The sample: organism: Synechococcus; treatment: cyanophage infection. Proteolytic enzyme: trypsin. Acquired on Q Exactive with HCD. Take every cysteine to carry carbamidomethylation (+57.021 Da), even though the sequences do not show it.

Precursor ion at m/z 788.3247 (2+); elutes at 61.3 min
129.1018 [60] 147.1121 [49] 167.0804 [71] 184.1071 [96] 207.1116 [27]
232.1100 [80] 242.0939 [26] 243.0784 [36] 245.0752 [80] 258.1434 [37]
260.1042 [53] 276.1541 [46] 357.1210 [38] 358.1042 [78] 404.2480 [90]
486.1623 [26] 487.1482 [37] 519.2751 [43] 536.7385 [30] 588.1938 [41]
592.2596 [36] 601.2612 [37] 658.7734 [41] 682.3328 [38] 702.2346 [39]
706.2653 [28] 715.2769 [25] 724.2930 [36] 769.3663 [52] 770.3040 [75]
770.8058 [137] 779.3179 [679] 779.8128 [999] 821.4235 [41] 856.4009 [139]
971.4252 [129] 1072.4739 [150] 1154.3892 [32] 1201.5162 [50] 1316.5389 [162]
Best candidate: QMDETDSSYDKEK
Conf.: 99%
Could also be: nothing close
PTMs: none
Molecular formula: C63H98N16O29S
Mass error: -3.7 ppm
Share of listed intensity explained: 89%
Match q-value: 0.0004
Observed mass: 1574.635 Da
Order taken from the database: none
What each peak is:
129.1018 [60] [y1-18] 147.1121 [49] [y1] 167.0804 [71] [unassigned] 184.1071 [96] [unassigned] 207.1116 [27] [unassigned]
232.1100 [80] [a2] 242.0939 [26] [b2-18] 243.0784 [36] [b2-17] 245.0752 [80] [internal DE] 258.1434 [37] [y2-18]
260.1042 [53] [b2] 276.1541 [46] [y2] 357.1210 [38] [b3-18] 358.1042 [78] [b3-17] 404.2480 [90] [y3]
486.1623 [26] [b4-18] 487.1482 [37] [b4-17] 519.2751 [43] [y4] 536.7385 [30] [y9^2+] 588.1938 [41] [b5-17]
592.2596 [36] [y10-18^2+] 601.2612 [37] [y10^2+] 658.7734 [41] [y11^2+] 682.3328 [38] [y5] 702.2346 [39] [b6-18]
706.2653 [28] [b12-18^2+] 715.2769 [25] [b12^2+] 724.2930 [36] [y12^2+] 769.3663 [52] [y6] 770.3040 [75] [unassigned]
770.8058 [137] [unassigned] 779.3179 [679] [precursor-18^2+] 779.8128 [999] [precursor-17^2+] 821.4235 [41] [unassigned] 856.4009 [139] [y7]
971.4252 [129] [y8] 1072.4739 [150] [y9] 1154.3892 [32] [b10-18] 1201.5162 [50] [y10] 1316.5389 [162] [y11]